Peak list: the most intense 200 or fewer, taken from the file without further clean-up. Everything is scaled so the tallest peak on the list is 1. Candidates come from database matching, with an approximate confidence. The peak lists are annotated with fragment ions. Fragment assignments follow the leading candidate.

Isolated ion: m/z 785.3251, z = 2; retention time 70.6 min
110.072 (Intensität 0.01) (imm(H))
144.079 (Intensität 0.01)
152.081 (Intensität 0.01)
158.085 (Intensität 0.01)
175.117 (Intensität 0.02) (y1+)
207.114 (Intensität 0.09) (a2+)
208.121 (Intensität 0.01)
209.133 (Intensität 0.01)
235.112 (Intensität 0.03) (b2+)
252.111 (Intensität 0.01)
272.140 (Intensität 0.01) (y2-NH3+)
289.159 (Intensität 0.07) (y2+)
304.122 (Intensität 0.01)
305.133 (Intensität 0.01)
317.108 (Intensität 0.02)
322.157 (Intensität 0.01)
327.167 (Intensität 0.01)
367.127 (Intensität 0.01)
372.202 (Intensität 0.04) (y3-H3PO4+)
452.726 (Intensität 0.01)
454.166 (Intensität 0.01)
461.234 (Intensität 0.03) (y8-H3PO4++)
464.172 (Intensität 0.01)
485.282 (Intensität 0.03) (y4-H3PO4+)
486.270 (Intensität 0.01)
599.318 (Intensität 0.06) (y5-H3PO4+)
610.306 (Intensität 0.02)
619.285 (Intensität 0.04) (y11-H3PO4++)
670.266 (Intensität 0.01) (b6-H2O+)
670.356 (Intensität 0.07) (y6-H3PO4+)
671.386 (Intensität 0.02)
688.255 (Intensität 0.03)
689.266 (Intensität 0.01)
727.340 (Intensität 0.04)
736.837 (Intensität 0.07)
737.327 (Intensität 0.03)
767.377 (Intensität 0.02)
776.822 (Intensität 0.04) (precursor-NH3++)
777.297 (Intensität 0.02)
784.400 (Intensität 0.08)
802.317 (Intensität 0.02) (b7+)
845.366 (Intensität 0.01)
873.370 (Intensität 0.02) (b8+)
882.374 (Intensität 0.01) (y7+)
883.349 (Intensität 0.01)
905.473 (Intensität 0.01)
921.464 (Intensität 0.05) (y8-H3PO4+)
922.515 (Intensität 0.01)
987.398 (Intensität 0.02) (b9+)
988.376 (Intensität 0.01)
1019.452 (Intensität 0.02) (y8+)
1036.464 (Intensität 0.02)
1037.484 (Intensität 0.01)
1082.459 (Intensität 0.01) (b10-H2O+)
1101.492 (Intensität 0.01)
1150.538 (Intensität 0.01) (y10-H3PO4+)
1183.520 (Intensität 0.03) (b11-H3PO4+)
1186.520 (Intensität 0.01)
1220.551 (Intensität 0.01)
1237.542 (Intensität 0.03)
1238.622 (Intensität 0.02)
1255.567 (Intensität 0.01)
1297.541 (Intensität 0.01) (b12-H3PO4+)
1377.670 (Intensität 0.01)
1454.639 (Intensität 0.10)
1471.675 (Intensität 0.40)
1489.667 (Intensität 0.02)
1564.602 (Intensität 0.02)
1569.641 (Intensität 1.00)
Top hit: SFSNDHNANLT[+79.9663]NR
Match confidence: confident
Modified residues: phosphorylation on T11
Chemical formula: C60H93N22O26P
Precursor mass error: -0.8 ppm
Cleavages seen: 8 of 12
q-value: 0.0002
Precursor neutral mass: 1568.636 Da

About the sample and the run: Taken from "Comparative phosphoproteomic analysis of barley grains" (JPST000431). The sample: organism: Hordeum vulgare; material: seed embryo; extract: phosphopeptide enrichment (HAMMOC). Digestion: trypsin. Which instrument? TripleTOF 5600.